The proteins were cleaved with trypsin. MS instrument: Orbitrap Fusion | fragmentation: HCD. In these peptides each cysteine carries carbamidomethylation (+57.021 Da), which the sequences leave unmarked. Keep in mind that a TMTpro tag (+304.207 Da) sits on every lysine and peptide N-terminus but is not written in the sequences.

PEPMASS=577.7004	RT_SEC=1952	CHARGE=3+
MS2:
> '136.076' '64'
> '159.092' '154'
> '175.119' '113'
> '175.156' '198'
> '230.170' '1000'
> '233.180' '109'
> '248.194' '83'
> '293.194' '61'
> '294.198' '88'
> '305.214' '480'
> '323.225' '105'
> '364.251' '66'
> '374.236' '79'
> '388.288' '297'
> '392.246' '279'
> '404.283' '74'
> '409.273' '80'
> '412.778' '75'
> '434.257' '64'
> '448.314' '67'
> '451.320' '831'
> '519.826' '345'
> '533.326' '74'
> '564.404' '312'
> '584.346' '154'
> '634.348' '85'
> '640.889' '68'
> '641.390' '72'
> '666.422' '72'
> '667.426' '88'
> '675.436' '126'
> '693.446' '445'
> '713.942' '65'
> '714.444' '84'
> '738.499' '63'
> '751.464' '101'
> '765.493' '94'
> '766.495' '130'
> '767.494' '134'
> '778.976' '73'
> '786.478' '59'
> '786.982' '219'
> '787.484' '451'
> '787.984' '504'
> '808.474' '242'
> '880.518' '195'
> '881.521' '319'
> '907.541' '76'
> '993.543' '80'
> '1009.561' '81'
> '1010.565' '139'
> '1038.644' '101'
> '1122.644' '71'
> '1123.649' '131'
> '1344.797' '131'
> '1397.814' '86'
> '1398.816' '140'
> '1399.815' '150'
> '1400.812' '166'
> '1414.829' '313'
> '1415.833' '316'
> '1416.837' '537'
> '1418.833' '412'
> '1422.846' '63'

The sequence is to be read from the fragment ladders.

Given a precursor m/z of 577.7004 and a charge of 3+, the neutral mass equals 1730.079 Da.

Reading from the C-terminal end, the y series starts at water plus a proton (19.018):
y1 451.320: +432.302 = K(+304.21)
y2 564.404: +113.084 = L/I
y3 693.446: +129.042 = E
y4 808.474: +115.028 = D
y5 907.541: +99.067 = V
From the last y ion up to MH+: 823.55 = perhaps K(+304.21) + S, after taking off the terminal +304.21 (order unknown)

From the N-terminus, the b series, with one proton (1.007) as its origin:
b1 392.246: +391.239 = S with the terminal +304.21
b? 1038.644: +646.398 = an unresolved gap
From the last b ion to the whole peptide (MH+, less water): 674.43 = an unresolved gap

b 392.246 plus y 907.541 differs from the neutral mass plus two protons by 432.31 = K(+304.21)

It matches SKVDELK, which is 1730.076 Da by calculation. These steps cannot tell L from I.

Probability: 0.99
Fragment annotation:
305.214 → cleaved tag
364.251 → a1
392.246 → b1
412.778 → b2^2
451.320 → y1
519.826 → b4^2
564.404 → y2
584.346 → b5^2
640.889 → b6^2
641.390 → b6^2 M+1
675.436 → y3-18
693.446 → y3
808.474 → y4
907.541 → y5
1038.644 → b4